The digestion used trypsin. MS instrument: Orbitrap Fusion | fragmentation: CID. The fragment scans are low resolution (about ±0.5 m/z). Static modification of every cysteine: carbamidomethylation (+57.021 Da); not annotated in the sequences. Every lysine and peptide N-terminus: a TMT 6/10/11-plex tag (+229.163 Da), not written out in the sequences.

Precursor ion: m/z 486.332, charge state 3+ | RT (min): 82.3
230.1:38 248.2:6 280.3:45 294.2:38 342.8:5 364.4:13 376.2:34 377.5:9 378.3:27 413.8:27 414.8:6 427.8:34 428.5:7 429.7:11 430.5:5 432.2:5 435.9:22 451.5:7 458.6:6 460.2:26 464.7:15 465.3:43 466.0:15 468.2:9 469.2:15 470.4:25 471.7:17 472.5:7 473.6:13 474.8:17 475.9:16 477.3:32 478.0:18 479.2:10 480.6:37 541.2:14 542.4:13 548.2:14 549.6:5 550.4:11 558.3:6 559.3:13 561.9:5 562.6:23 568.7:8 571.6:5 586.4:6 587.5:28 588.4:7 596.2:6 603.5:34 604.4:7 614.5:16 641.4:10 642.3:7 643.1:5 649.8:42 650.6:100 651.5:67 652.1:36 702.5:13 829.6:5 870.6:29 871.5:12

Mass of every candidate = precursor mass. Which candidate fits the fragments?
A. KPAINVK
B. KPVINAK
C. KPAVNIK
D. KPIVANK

Selected: C, KPAVNIK. Matched b and y ions: 9 for A, 7 for B, 11 for C and 7 for D.

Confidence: strong
Labelled peaks: b1++ (294.2), y1+ (376.2), b4++ (427.8), y6++ (435.9), prec-H2O+++ (480.6), y3-NH3+ (586.4), b1+ (587.5), b1+ isotope (588.4), y3+ (603.5), y3+ isotope (604.4), y4+ (702.5), y6+ (870.6), y6+ isotope (871.5)